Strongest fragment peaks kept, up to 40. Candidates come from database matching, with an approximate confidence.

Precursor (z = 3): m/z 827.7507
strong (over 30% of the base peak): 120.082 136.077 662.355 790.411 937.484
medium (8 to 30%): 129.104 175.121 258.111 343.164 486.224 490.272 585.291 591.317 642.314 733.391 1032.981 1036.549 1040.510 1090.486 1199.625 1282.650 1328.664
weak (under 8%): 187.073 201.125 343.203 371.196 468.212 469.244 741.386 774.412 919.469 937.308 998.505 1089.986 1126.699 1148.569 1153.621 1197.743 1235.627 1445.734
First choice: AADLDVGVNGQIEYVFGAATESVR (99%)
Modifications: none | Molecular formula: C108H169N29O38 | Theoretical neutral mass: 2480.2183 Da | Precursor mass error: +4.8 ppm
Explained peaks: 120.082 -> immonium F, 136.077 -> immonium Y, 175.121 -> y_1, 187.073 -> internal AD, 258.111 -> b_3, 343.203 -> a_4, 371.196 -> b_4, 468.212 -> b_5-H2O, 469.244 -> y_9++, 486.224 -> b_5, 490.272 -> y_4, 585.291 -> b_6, 591.317 -> y_5, 642.314 -> b_7, 662.355 -> y_6, 733.391 -> y_7, 741.386 -> b_8, 790.411 -> y_8, 919.469 -> y_9-H2O, 937.484 -> y_9, 1036.549 -> y_10, 1040.510 -> b_11, 1199.625 -> y_11, 1282.650 -> b_13, 1328.664 -> y_12

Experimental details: The specimen is from Homo sapiens. Digestion: trypsin. The experiment used HCD for fragmentation.